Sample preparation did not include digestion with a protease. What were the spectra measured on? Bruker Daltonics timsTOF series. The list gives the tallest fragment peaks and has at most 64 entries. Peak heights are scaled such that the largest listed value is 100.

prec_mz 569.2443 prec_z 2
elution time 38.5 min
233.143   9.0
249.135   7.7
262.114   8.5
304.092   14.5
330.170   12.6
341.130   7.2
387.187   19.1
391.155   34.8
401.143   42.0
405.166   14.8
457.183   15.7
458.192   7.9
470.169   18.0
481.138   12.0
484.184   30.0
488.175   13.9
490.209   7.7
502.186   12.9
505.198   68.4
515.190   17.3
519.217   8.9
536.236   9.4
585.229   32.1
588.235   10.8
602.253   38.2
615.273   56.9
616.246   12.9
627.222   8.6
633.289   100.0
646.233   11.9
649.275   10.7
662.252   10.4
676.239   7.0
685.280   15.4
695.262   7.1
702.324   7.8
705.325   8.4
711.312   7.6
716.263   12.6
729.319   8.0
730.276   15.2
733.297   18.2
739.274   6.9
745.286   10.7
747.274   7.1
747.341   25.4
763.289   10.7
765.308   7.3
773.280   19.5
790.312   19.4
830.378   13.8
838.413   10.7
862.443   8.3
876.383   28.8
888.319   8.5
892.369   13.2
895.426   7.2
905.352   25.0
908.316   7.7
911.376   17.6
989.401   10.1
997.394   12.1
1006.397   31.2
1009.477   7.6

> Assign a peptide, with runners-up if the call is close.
{"NEFNPMGDTL": 0.99}

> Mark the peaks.
233.143 y2; 536.236 y5; 633.289 y6; 747.341 y7; 391.155 b3; 505.198 b4; 602.253 b5; 733.297 b6; 790.312 b7; 905.352 b8; 1006.397 b9; 330.170 y3-H2O; 387.187 y4-H2O; 615.273 y6-H2O; 729.319 y7-H2O; 876.383 y8-H2O; 488.175 b4-NH3; 585.229 b5-NH3; 716.263 b6-NH3; 773.280 b7-NH3; 888.319 b8-NH3; 989.401 b9-NH3; 262.114 int(FN); 304.092 int(MGD); 401.143 int(PMGD); 490.209 int(FNPM)

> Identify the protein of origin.
DNA damage-binding protein 2 (DDB2, Q92466), residues 398 to 407.